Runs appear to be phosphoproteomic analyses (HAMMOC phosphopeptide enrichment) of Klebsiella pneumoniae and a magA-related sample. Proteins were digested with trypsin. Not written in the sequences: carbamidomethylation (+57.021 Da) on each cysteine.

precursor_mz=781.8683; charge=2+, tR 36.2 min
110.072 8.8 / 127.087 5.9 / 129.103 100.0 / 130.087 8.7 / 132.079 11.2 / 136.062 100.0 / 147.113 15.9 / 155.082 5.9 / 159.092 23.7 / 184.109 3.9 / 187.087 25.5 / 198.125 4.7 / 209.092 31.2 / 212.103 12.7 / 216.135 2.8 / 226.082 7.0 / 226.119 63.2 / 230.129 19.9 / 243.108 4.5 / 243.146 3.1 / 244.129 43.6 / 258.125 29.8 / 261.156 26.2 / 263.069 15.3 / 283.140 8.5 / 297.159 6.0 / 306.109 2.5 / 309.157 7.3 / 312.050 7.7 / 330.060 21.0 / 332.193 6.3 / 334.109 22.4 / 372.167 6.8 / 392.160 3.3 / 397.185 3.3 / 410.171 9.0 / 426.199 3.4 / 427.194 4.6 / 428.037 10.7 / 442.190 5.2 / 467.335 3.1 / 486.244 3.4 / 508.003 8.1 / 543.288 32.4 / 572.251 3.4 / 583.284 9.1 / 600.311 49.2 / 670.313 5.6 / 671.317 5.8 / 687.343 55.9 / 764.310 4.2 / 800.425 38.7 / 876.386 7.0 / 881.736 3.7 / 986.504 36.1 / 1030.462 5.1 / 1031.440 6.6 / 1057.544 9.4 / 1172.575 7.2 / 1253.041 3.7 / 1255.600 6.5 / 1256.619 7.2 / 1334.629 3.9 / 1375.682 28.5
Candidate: DKM(ox)DAWLSGPNANK
ID confidence: 0.99
Other candidates: nothing close
PTMs: oxidation on M3
Formula: C66H103N19O23S
Intensity explained: 65%
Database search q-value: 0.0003
Ion assignments: 127.09 = GP-CO internal, 129.10 = y(1)-H2O, 130.09 = y(1)-NH3, 147.11 = y(1), 155.08 = GP internal, 159.09 = imm(W), 184.11 = PN-CO internal, 212.10 = PN internal, 216.14 = a(2), 226.12 = b(2)-H2O, 230.13 = AW-CO internal, 243.15 = y(2)-H2O, 244.13 = b(2), 258.13 = AW internal, 261.16 = y(2), 263.07 = M(ox)D internal, 283.14 = PNA internal, 332.19 = y(3), 334.11 = M(ox)DA internal, 397.19 = PNAN internal, 442.19 = b(4)-CH4SO, 543.29 = y(5), 583.28 = y(6)-NH3, 600.31 = y(6), 670.31 = y(7)-NH3, 687.34 = y(7), 800.43 = y(8), 876.39 = b(7), 986.50 = y(9), 1057.54 = y(10), 1172.58 = y(11), 1255.60 = y(12)-CH4SO